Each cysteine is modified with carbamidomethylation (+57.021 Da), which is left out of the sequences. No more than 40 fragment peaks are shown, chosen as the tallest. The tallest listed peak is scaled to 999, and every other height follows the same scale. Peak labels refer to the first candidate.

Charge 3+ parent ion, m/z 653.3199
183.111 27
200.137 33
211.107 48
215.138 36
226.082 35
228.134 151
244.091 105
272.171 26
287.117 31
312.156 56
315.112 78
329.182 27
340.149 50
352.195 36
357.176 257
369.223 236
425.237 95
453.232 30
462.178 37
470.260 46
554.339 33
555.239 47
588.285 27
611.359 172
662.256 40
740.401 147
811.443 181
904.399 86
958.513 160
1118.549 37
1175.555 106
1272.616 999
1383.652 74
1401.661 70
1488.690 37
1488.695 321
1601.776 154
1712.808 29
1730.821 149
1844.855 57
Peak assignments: 272.171 y2 +PR, 369.223 y3 +P, 554.339 y5 +GK, 611.359 y6 +G, 740.401 y7 +E, 811.443 y8 +A, 958.513 y9 +F, 1118.549 y10 +C, 1175.555 y11 +G, 588.285 y11^2+, 1272.616 y12 +P, 1401.661 y13 +E, 1488.690 y14 +S, 1601.776 y15 +L, 1730.821 y16 +E, 1844.855 y17 +N, 228.134 b2 +IN, 357.176 b3 +E, 470.260 b4 +L, 352.195 y3-NH3, 1383.652 y13-H2O, 1712.808 y16-H2O, 211.107 b2-NH3, 340.149 b3-NH3, 453.232 b4-NH3, 200.137 a2, 329.182 a3, 226.082 internal-NE-H2O, 244.091 internal-NE, 315.112 internal-PGC, 462.178 internal-PGCF, 662.256 internal-PGCFAE
Peptide call: INELSEPGCFAEGGKPPR - confident
Modified residues: only the fixed ones; Molecular formula: C84H132N24O28S; Calculated monoisotopic mass: 1956.9364 Da; Precursor error: +0.8 ppm; Intensity explained: 84%; Bonds covered: 15 of 17; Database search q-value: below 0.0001; Observed mass: 1956.938 Da

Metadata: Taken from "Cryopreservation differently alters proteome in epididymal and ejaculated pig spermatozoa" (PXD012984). The sample derives from Sus scrofa domesticus. Conditions of this sample: material: spermatozoa. Protease: trypsin. Acquisition was done on TripleTOF 5600.